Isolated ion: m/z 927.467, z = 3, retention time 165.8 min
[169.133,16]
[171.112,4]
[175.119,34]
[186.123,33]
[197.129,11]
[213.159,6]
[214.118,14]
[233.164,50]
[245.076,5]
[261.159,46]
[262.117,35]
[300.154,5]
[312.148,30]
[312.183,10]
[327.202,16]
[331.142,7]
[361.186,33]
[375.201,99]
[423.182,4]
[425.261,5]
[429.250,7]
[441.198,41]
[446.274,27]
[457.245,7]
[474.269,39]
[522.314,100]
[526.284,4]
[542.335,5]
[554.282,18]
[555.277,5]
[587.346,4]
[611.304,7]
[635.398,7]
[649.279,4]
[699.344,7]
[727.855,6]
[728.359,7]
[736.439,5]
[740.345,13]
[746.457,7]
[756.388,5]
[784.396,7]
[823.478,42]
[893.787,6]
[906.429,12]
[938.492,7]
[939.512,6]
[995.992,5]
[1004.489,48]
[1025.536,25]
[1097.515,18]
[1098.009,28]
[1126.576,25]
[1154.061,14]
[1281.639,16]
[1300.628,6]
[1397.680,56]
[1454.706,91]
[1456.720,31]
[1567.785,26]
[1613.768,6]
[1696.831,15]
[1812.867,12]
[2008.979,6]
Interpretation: IFNVLGEPVDELGPC[Propionamide]TSDSTLPIHR 0.90
Formula: C122H194N32O40S | Theoretical neutral mass: 2779.3851 Da | Matched intensity: 85% | Bond coverage: 19 of 24 | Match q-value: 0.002 | Residues whose order the peaks leave open: I1-F2, G6-E7, P8-V9, S17-D18, I23-H24
Peaks accounted for:
m/z 169.133: internal PV-CO
m/z 171.112: internal LG
m/z 175.119: y_1
m/z 186.123: internal NV-CO
m/z 197.129: internal PV
m/z 213.159: internal VL
m/z 214.118: internal NV
m/z 233.164: a_2
m/z 245.076: internal DE
m/z 261.159: b_2
m/z 262.117: internal FN
m/z 300.154: internal LGE
m/z 327.202: internal NVL
m/z 361.186: internal FNV
m/z 375.201: b_3
m/z 425.261: y_3
m/z 441.198: internal EPVD
m/z 446.274: a_4
m/z 457.245: b_4-NH3
m/z 474.269: b_4
m/z 522.314: y_4
m/z 554.282: internal PVDEL
m/z 555.277: y_10-NH3 2+
m/z 611.304: internal PVDELG
m/z 635.398: y_5
m/z 699.344: y_12 2+
m/z 727.855: y_13 2+
m/z 728.359: y_13 2+ 13C
m/z 736.439: y_6
m/z 756.388: b_7-NH3
m/z 784.396: y_14 2+
m/z 823.478: y_7
m/z 906.429: y_16 2+
m/z 1004.489: y_18 2+
m/z 1025.536: y_9
m/z 1097.515: y_20 2+
m/z 1098.009: y_20 2+ 13C
m/z 1126.576: y_10
m/z 1154.061: y_21 2+
m/z 1300.628: y_11
m/z 1397.680: y_12
m/z 1454.706: y_13
m/z 1567.785: y_14
m/z 1696.831: y_15

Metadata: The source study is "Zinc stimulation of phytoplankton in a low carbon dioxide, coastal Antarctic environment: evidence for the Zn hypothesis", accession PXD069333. Sample conditions: organism: marine phytoplankton community (marine metagenome); material: seawater particulate biomass on GFF filter; setting: coastal Antarctic surface ocean, shipboard incubation. Digestion of the proteins employed trypsin. The experiment used Orbitrap Fusion as its mass spectrometer.